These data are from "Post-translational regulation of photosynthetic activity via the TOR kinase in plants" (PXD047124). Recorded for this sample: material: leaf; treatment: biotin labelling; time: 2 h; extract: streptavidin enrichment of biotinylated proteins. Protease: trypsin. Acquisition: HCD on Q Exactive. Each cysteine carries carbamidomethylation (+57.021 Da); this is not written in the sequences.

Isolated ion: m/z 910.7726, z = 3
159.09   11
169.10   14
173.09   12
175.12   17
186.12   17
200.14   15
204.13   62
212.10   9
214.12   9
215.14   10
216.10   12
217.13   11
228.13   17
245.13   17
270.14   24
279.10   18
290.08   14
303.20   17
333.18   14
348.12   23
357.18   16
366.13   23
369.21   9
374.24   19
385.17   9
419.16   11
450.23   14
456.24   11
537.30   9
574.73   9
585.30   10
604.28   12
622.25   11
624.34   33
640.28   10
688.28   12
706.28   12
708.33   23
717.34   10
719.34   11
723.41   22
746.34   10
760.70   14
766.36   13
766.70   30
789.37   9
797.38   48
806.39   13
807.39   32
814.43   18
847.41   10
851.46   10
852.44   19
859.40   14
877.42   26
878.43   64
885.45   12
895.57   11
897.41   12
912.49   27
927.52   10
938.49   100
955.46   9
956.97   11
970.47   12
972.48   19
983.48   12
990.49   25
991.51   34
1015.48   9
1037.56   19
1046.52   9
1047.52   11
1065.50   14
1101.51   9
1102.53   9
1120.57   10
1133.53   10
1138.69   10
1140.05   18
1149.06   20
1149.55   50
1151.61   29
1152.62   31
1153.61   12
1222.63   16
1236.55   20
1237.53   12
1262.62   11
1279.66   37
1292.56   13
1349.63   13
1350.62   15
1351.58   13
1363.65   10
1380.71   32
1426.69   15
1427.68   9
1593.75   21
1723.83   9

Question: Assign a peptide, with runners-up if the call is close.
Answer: ISSVNAM[+15.9949]SALCEATGANVSQVSYAVGK, probability 0.99

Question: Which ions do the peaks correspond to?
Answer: 938.49 = y9 | 204.13 = y2 | 1279.66 = y13 | 624.34 = y6 | 1380.71 = y14 | 1152.62 = y11 iso1 | 1151.61 = y11 | 877.42 = b9 | 990.49 = b10 | 270.14 = b3-H2O | 723.41 = y7 | 374.24 = y4 | 1037.56 = y10 | 972.48 = b10-H2O | 303.20 = y3 | 186.12 = y2-H2O | 228.13 = int(AVG) | 1222.63 = y12 | 1350.62 = b13 | 859.40 = b9-H2O | 806.39 = b8 | 1262.62 = y13-NH3 | 719.34 = b7 | 851.46 = y8 | 537.30 = y5 | 369.21 = b4-H2O
Likely interfering peptide: TASCGGTACVNSFGDEQLAVDM[+15.9949]LADK (3+), giving 173.09 = b2 | 333.18 = y3 | 706.28 = b8 | 807.39 = y7 | 878.43 = y8 | 991.51 = y9 | 1363.65 = y12